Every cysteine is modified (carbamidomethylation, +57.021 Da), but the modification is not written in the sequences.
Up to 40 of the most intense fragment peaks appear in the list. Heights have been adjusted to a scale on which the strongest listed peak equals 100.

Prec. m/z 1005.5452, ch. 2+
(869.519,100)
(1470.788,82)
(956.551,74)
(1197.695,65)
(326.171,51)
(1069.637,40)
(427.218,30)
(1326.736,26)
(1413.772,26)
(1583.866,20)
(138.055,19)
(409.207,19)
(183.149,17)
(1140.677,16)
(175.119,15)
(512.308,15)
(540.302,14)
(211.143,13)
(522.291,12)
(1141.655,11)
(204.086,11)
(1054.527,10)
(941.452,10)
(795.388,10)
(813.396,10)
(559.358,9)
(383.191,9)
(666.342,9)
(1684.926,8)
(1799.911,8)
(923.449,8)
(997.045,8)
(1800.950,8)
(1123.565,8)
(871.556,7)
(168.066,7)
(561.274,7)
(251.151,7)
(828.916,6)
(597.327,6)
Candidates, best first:
- PLDTLGSEGALSPGGVASLLR: secure
Modifications: none; Calculated monoisotopic mass: 2009.0793 Da; Mass error: -1.7 ppm; Matched intensity: 88%; Bond coverage: 13 of 20; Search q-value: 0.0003; Measured neutral mass: 2009.076 Da; Cleavage: one end was not made by the enzyme
Annotated peaks:
175.119	y1
183.149	a2
211.143	b2
326.171	b3
409.207	b4-H2O
427.218	b4
512.308	a5
522.291	b5-H2O
540.302	b5
559.358	y5
597.327	b6
666.342	b7-H2O
795.388	b8-H2O
813.396	b8
869.519	y9
923.449	b10-H2O
941.452	b10
956.551	y10
997.045	prec-NH3^2
1054.527	b11
1069.637	y11
1123.565	b12-H2O
1140.677	y12
1197.695	y13
1326.736	y14
1413.772	y15
1470.788	y16
1583.866	y17
1684.926	y18

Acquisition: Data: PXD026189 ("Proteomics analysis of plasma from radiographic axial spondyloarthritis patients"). organism=Homo sapiens. The peptides result from digestion with trypsin. MS used: Q Exactive HF.